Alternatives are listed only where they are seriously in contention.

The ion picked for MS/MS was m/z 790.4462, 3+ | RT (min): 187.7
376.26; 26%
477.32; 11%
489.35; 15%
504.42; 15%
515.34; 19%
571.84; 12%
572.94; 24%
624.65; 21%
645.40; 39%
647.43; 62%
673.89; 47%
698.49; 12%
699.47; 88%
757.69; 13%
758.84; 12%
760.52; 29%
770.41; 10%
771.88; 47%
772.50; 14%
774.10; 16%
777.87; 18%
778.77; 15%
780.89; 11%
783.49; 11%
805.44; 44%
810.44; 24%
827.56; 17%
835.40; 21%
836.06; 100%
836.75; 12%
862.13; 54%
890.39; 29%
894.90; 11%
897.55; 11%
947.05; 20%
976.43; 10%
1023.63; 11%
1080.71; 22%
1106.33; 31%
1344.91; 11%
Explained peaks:
y1 +K(tmt)	376.26
y2 +T	477.32
y4 +GL	647.43
y5 +L	760.52
y6 +H	897.55
y13++	836.06
b4	699.47
b5 +A	770.41
b8++ +FNL	572.94
b12++	805.44
b13++ +L	862.13
b14++ +G	890.39
b15++ +L	947.05
Best match: (tmt)-NLQNAFNLAEQHLGLTK(tmt) (confidence 0.99)
PTMs: a TMT 6/10/11-plex tag on the N-terminus and a TMT 6/10/11-plex tag on K17; Intensity explained: 50%; Measured neutral mass: 2368.317 Da; Peptide ends: one end was not made by the enzyme; Order not fixed by the main ion series: N1-N4, F6-L8, A9-Q11

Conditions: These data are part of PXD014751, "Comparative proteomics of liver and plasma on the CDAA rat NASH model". Taxon: Rattus norvegicus. The sample: strain: Han Wistar (RjHan:WI); time: 12 weeks on diet; diet: CDAA and CSAA animals mixed in one TMT plex. The protein sample was treated with trypsin for digestion. Fragmentation: CID; instrument: Orbitrap Fusion Lumos. Fragments were measured at unit resolution, so match them within 0.5 m/z.